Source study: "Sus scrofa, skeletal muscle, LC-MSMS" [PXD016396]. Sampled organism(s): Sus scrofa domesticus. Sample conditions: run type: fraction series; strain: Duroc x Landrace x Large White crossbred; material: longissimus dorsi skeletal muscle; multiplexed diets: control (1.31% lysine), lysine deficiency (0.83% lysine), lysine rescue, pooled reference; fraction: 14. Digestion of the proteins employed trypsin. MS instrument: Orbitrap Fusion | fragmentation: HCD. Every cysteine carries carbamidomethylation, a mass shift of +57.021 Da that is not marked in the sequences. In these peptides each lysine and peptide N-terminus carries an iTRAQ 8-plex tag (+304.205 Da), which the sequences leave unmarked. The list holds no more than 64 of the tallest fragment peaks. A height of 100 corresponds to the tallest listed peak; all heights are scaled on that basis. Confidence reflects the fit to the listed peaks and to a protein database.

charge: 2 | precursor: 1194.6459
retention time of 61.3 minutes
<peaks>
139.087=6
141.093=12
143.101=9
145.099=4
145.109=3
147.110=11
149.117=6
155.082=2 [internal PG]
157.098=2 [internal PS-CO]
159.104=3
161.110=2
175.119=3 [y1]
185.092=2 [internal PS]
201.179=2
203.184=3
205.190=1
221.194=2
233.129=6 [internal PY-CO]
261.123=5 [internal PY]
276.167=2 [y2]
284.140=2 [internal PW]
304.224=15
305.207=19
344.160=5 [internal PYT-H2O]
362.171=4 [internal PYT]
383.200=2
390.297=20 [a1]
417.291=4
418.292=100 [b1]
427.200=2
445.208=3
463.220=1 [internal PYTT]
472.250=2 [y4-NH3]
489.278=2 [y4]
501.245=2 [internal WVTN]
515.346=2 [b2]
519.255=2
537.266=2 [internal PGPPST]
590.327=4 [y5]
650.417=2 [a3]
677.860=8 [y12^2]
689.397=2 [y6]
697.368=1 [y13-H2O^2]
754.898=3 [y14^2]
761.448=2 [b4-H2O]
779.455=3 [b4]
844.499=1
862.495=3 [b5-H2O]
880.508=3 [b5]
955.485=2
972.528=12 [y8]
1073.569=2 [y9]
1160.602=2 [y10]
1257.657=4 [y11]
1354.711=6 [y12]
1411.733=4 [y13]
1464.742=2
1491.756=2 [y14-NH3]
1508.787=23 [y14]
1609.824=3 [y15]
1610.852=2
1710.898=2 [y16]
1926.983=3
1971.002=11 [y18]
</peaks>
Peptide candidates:
- LPYTTPGPPSTPWVTNVTR - very high, 99%
Modified residues: only the fixed ones
Theoretical neutral mass: 2387.2792 Da
Error: -0.8 ppm
Explained intensity: 69%
Bonds covered: 16 of 18
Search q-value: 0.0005